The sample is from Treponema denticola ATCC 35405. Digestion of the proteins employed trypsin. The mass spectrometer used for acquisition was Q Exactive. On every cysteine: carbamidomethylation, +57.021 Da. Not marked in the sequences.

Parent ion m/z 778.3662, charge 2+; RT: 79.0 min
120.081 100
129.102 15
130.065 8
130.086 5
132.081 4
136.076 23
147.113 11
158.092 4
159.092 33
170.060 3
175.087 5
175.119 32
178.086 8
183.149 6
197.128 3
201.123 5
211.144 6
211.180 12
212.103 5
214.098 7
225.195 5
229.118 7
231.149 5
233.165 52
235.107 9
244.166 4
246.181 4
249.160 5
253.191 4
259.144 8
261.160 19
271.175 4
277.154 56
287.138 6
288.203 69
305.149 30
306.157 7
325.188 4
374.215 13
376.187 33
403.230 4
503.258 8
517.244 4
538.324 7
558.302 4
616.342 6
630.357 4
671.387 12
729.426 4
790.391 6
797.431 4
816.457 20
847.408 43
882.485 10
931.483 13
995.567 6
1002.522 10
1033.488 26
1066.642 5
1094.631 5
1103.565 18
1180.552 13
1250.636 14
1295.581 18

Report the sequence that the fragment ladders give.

A neutral mass of 1554.718 Da follows from the precursor at m/z 778.3662 with charge 2+.

y ladder, starting at 19.018 for water plus a proton, read from the C-terminus:
y1 175.119: +156.101 = R
y2 288.203: +113.084 = L/I
y3 403.230: +115.027 = D
y5 630.357: +227.127 = tentatively A + R, or L/I + N, or Q + V, order unknown
y6 790.391: +160.034 = C(+57.02)
y7 847.408: +57.017 = G
y8 1033.488: +186.080 = W
y9 1180.552: +147.064 = F
y10 1295.581: +115.029 = D
The gap from the last y ion to the whole peptide (MH+) is 260.14, which corresponds to tentatively F + L/I, order unknown

b series (read from the N-terminus; start 1.007, a proton):
b2 261.160: +260.153 = tentatively F + L/I, order unknown
b3 376.187: +115.027 = D

Result: <gap 260.153>DFWGC<gap 227.127>DLR, incomplete where a mass is shown. L stands for leucine or isoleucine, which have the same mass.

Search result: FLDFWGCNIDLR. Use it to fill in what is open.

260.153 Da is FL, whose residues add up to 260.152.
227.127 Da is NI, whose residues add up to 227.127.
Whole peptide: calculated 1554.729 Da, measured 1554.718.

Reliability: good, 90%
Annotated peaks: 120.081 (imm F); 288.203 (y2); 233.165 (a2); 847.408 (y7); 159.092 (imm W); 376.187 (b3); 175.119 (y1); 1033.488 (y8); 261.160 (b2); 1295.581 (y10); 1180.552 (y9); 229.118 (int. LD); 790.391 (y6); 201.123 (int. LD-28); 158.092 (y1-17); 271.175 (y2-17); 403.230 (y3); 630.357 (y5); 517.244 (y8^2)